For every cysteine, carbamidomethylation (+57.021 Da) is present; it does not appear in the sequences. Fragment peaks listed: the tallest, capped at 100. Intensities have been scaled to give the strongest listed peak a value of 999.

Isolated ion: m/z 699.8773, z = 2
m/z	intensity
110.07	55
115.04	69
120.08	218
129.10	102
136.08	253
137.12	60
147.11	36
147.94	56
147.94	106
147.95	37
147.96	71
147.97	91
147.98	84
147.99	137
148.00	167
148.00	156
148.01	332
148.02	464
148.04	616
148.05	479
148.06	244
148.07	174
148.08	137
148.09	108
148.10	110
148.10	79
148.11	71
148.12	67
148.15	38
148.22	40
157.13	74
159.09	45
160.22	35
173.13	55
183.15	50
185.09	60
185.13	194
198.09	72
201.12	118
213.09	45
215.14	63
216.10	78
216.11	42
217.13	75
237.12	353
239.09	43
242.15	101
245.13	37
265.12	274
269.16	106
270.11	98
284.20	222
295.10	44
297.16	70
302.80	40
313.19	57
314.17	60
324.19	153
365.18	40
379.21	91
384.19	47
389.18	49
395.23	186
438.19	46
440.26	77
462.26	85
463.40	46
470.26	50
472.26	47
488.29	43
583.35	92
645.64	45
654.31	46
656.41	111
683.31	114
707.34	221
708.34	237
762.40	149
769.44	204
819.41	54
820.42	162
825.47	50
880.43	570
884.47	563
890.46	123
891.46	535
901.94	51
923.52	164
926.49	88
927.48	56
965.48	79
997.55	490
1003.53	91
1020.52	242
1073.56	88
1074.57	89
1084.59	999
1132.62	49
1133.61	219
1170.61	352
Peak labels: {"185.13": "y1 +R(+10)", "284.20": "y2 +V", "470.26": "y4 +AD", "583.35": "y5 +L", "769.44": "y7 +SV", "884.47": "y8 +D", "997.55": "y9 +L", "1084.59": "y10 +S", "216.10": "b3 +AGS", "198.09": "b3-H2O", "297.16": "b4-H2O", "384.19": "b5-H2O"}
Best hit: AGSVSLDSVLADVR(+10) (near certain)
Formula: C52[13C]6H101N13[15N]4O22; Calculated mass: 1397.7390 Da; Precursor mass error: +0.8 ppm; Bonds covered: 9 of 13; From protein: Formin-like protein 1 (FMNL1, O95466); Location: 907-920

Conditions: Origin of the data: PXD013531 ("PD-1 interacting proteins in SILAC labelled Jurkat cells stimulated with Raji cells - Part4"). Source species: Homo sapiens. Experimental condition: strain: Jurkat T cells with heavy-labelled Raji B cells; material: PD-1-OST affinity-purified complexes from cell lysate; extract: Strep-Tactin affinity purification. Enzyme used for proteolysis: trypsin. Note that the instrument was Orbitrap Fusion Lumos. Processing: isotope clusters collapsed and converted to charge 1; other peaks left as measured.